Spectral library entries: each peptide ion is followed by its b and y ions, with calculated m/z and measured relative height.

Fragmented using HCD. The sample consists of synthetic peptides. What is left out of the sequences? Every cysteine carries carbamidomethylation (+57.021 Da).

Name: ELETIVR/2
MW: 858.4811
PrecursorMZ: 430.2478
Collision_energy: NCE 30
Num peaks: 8
175.119 49 y1
243.134 11 b2
244.663 1 y4++
274.187 66 y2
387.271 48 y3
488.319 100 y4
617.362 97 y5
730.446 5 y6

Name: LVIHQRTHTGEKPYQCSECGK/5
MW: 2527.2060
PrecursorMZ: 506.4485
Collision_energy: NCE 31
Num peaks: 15
147.113 27 y1
204.134 31 y2
213.160 62 b2
364.165 65 y3
493.208 28 y4
493.288 10 b8++
564.726 15 y9++
650.332 23 b16+++
689.311 80 y17+++
721.806 20 y12++
734.997 100 y18+++
740.270 58 y6
772.329 24 y13++
772.692 12 y19+++
1128.445 23 y9

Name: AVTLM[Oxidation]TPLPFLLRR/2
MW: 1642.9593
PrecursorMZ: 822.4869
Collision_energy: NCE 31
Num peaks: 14
171.113 26 b2
175.119 100 y1
272.160 91 b3
385.245 20 b4
506.327 95 y8++
532.280 9 b5
556.851 22 y9++
633.328 10 b6
686.910 15 y11++
737.434 44 y12++
801.509 56 y6
1011.646 71 y8
1112.694 25 y9
1469.855 11 b13

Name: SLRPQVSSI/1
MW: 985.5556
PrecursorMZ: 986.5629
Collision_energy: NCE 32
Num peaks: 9
201.123 8 b2
357.224 100 b3
454.277 8 b4
582.336 7 b5
630.346 51 y6
681.404 5 b6
768.436 8 b7
786.447 11 y7
855.468 14 b8

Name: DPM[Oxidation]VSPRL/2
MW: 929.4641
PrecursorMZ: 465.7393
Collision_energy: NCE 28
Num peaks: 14
132.102 2 y1
213.087 6 b2
236.648 1 y4++
288.203 2 y2
359.699 9 y6++
360.122 21 b3
385.256 23 y3
400.192 2 b7++
408.226 100 y7++
459.191 10 b4
472.288 75 y4
546.223 3 b5
571.356 54 y5
718.392 24 y6

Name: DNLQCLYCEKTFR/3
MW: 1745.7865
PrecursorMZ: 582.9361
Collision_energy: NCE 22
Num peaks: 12
175.119 2 y1
230.077 45 b2
343.161 19 b3
420.705 10 y6++
471.220 5 b4
502.237 22 y7++
558.779 22 y8++
631.250 2 b5
638.794 100 y9++
702.824 83 y10++
759.366 58 y11++
816.387 6 y12++

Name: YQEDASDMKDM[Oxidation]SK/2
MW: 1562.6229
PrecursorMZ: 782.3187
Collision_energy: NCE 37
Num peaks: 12
147.113 10 y1
234.145 21 y2
292.129 100 b2
381.180 11 y3
496.207 31 y4
624.302 26 y5
636.758 9 y11++
755.343 32 y6
957.402 40 y8
1028.439 27 y9
1143.466 10 y10
1272.508 23 y11